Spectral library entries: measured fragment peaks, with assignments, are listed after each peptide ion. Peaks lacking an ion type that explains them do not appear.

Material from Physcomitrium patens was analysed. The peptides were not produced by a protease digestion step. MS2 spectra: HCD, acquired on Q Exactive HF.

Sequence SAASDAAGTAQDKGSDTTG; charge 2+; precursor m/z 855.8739
159.076 223 b(2)+
177.087 95 y(2)+
185.092 60 TT-H2O internal
203.103 68 TT internal
212.103 44 b(3)-H2O+
230.114 218 b(3)+
256.093 52 ASD-H2O internal
260.124 27 y(3)-H2O+
274.104 144 ASD internal
278.135 54 y(3)+
299.136 54 b(4)-H2O+
301.151 48 TAQ internal
317.146 108 b(4)+
345.141 141 AASD internal
361.136 33 GSDT internal
372.188 43 QDK internal
414.163 253 b(5)-H2O+
416.178 106 TAQD internal
432.173 144 b(5)+
475.217 46 a(6)+
485.200 334 b(6)-H2O+
503.211 251 b(6)+
546.254 32 a(7)+
556.237 231 b(7)-H2O+
574.248 187 b(7)+
613.259 61 b(8)-H2O+
631.271 57 b(8)+
665.311 126 y(7)+
714.307 116 b(9)-H2O+
717.313 60 b(16)++
732.317 108 b(9)+
741.320 28 y(16)++
758.830 68 b(17)-H2O++
767.835 91 b(17)++
780.338 161 y(8)+
785.344 67 b(10)-H2O+
803.354 81 b(10)+
809.355 74 b(18)-H2O++
846.870 103 prec-H2O++
890.386 37 y(9)-H2O+
891.373 88 y(9)-NH3+
908.396 137 y(9)+
931.412 68 b(11)+
961.422 86 y(10)-H2O+
979.434 364 y(10)+
1062.471 64 y(11)-H2O+
1080.481 232 y(11)+
1119.493 161 y(12)-H2O+
1137.502 999 y(12)+
1190.528 92 y(13)-H2O+
1208.539 593 y(13)+
1231.556 31 b(14)+
1261.565 46 y(14)-H2O+
1279.575 264 y(14)+
1318.587 67 b(15)+
1376.595 44 y(15)-H2O+
1394.603 190 y(15)+
1433.612 126 b(16)+
1481.636 120 y(16)+
1534.660 36 b(17)+
Conf.: 0.99

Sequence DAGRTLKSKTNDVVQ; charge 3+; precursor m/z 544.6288
147.076 603 y(1)+
159.077 40 a(2)+
169.061 24 b(2)-H2O+
187.071 25 b(2)+
229.118 54 y(2)-NH3+
244.092 33 b(3)+
246.145 189 y(2)+
430.197 28 TNDV internal
538.954 26 prec-NH3+++
586.826 40 b(11)++
587.326 41 b(11)++ isotope
596.309 46 b(6)-H2O+
614.327 56 b(6)+
635.328 25 b(12)-H2O++
635.831 59 b(12)-NH3++
644.335 320 b(12)++
684.867 57 b(13)-H2O++
685.360 90 b(13)-NH3++
685.888 82 y(12)-H2O++
693.872 927 b(13)++
734.401 95 b(14)-H2O++
734.899 139 b(14)-NH3++
742.425 67 b(7)+
743.407 999 b(14)++
890.450 22 y(8)+
Conf.: 0.99

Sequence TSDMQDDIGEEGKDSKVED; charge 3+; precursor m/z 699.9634
161.092 714 a(2)+
171.077 162 b(2)-H2O+
186.123 65 GK internal
189.087 616 b(2)+
201.124 62 DI-CO internal
219.080 141 DM-CO internal
229.118 132 DI internal
244.093 62 QD internal
245.077 199 y(2)-H2O+
247.075 93 DM internal
260.107 86 MQ internal
263.087 96 y(2)+
286.104 466 b(3)-H2O+
304.114 956 b(3)+
359.121 101 QDD internal
362.156 101 y(3)+
375.134 106 DMQ internal
407.161 54 a(4)+
435.156 93 b(4)+
439.217 88 y(8)++
472.203 59 QDDI internal
490.161 148 DMQD internal
490.251 91 y(4)+
563.214 66 b(5)+
577.284 168 y(5)+
596.772 284 y(11)++
598.931 163 y(16)+++
653.313 354 y(12)++
692.313 199 y(6)+
693.961 63 prec-H2O+++
701.820 82 y(13)-H2O++
710.826 301 y(13)++
759.336 91 y(14)-H2O++
768.341 966 y(14)++
823.364 238 y(15)-H2O++
823.859 619 y(15)-NH3++
832.371 859 y(15)++
877.427 237 y(8)+
888.885 173 y(16)-H2O++
897.889 766 y(16)++
946.401 86 y(17)-H2O++
946.896 126 y(17)-NH3++
955.404 999 y(17)++
989.912 101 y(18)-H2O++
998.918 311 y(18)++
1006.473 158 y(9)+
1135.507 63 y(10)+
1174.527 103 y(11)-H2O+
1192.533 471 y(11)+
1305.614 109 y(12)+
1535.675 138 y(14)+
Conf.: 0.99

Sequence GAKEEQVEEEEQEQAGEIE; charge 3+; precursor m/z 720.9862
185.092 107 b(4)-NH3++
240.098 159 AGE-H2O internal
243.134 110 y(2)-H2O+
258.109 391 AGE internal
261.145 999 y(2)+
357.178 110 EQV internal
368.157 171 QEQ-H2O internal
369.140 229 EEQ-H2O internal
386.168 259 QEQ internal
387.150 162 EEQ internal
515.248 264 b(5)+
516.193 117 EEEQ internal
643.305 348 b(6)+
693.807 153 b(12)++
742.375 625 b(7)+
749.320 152 b(13)-H2O++
758.327 204 b(13)++
822.359 175 b(14)++
857.875 191 b(15)++
858.375 292 b(15)++ isotope
871.417 373 b(8)+
886.387 116 b(16)++
942.400 123 b(17)-NH3++
950.911 193 b(17)++
1000.463 278 b(9)+
1129.504 229 b(10)+
1258.546 283 b(11)+
1386.600 176 b(12)+
1515.642 137 b(13)+
Conf.: 0.99

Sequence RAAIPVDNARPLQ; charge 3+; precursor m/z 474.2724
130.050 44 y(1)-NH3+
147.076 95 y(1)+
169.133 44 PV-CO internal
183.149 13 IP-CO internal
197.128 15 PV internal
211.144 12 IP internal
230.077 19 DN internal
242.150 31 y(2)-H2O+
255.163 114 b(5)++
260.160 13 y(2)+
299.183 66 b(3)+
312.156 84 PVD internal
342.188 18 NAR internal
357.214 78 y(3)+
384.272 145 a(4)+
412.267 999 b(4)+
496.762 18 y(9)-NH3++
505.277 36 y(9)++
513.315 69 y(4)+
532.803 43 b(10)++
580.393 48 a(6)+
584.352 89 y(5)+
608.389 57 b(6)+
628.864 11 b(12)-H2O++
629.360 16 b(12)-NH3++
637.871 55 b(12)++
681.371 24 y(6)-NH3+
698.395 190 y(6)+
723.415 85 b(7)+
796.397 99 y(7)-NH3+
813.421 390 y(7)+
837.461 16 b(8)+
895.466 26 y(8)-NH3+
912.492 45 y(8)+
Conf.: 0.99

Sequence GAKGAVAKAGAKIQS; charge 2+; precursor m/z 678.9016
200.139 121 AK internal
216.098 213 y(2)-H2O+
217.082 149 y(2)-NH3+
234.109 334 y(2)+
240.134 61 b(3)-NH3+
242.150 169 IQ internal
257.161 110 b(3)+
296.173 56 b(4)-H2O+
314.183 169 b(4)+
328.198 83 AKGA internal
347.193 180 y(3)+
356.230 93 KGAV internal
385.220 317 b(5)+
475.288 58 y(4)+
484.289 360 b(6)+
505.810 148 b(12)++
527.331 87 a(7)+
550.827 94 y(12)++
553.346 173 b(13)-H2O++
553.846 192 b(13)-H2O++ isotope
555.326 267 b(7)+
562.352 861 b(13)++
603.348 185 y(6)+
614.874 372 y(13)++
617.376 61 b(14)-H2O++
617.870 217 b(14)-NH3++
626.382 999 b(14)++
669.897 198 prec-H2O++
670.394 299 prec-NH3++
674.384 200 y(7)+
683.422 144 b(8)+
754.458 219 b(9)+
802.479 287 y(8)+
873.515 532 y(9)+
882.516 182 b(11)+
972.584 295 y(10)+
1010.611 358 b(12)+
1043.620 142 y(11)+
1100.643 511 y(12)+
1105.686 159 b(13)-H2O+
1123.695 399 b(13)+
Conf.: 0.99